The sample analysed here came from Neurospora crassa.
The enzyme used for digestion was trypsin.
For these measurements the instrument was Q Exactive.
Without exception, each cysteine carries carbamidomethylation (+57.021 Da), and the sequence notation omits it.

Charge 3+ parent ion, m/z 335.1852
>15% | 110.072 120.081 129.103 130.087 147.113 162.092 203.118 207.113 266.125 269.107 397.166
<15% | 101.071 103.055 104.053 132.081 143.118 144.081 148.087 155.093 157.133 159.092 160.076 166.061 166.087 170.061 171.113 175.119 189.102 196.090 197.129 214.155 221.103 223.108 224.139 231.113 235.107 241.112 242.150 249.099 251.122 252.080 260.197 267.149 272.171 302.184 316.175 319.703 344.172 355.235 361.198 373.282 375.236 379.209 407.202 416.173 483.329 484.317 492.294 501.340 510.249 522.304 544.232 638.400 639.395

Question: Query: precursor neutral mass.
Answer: 1002.534 Da, where the mass equals 3 times (m/z − 1.00728).

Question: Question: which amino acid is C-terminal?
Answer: That is lysine (K).

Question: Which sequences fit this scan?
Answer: SFMHQLLK (firm)

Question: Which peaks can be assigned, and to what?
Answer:
| m/z | ion |
|---|---|
| 101.071 | imm. Q |
| 104.053 | imm. M |
| 110.072 | imm. H |
| 120.081 | imm. F |
| 129.103 | y1-H2O |
| 130.087 | y1-NH3 |
| 147.113 | y1 |
| 207.113 | a2 |
| 214.155 | int QL-CO |
| 235.107 | b2 |
| 241.112 | int MH-CO |
| 242.150 | int QL |
| 260.197 | y2 |
| 266.125 | int HQ |
| 269.107 | int MH |
| 319.703 | y5++ |
| 355.235 | int QLL |
| 373.282 | y3 |
| 379.209 | int HQL |
| 397.166 | int MHQ |
| 416.173 | int FMH |
| 483.329 | y4-H2O |
| 484.317 | y4-NH3 |
| 492.294 | int HQLL |
| 501.340 | y4 |
| 510.249 | int MHQL |
| 544.232 | int FMHQ |
| 638.400 | y5 |

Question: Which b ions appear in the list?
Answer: b2.

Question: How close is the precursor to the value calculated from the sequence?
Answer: The calculated m/z comes out at 335.1846, for an error of +1.7 ppm.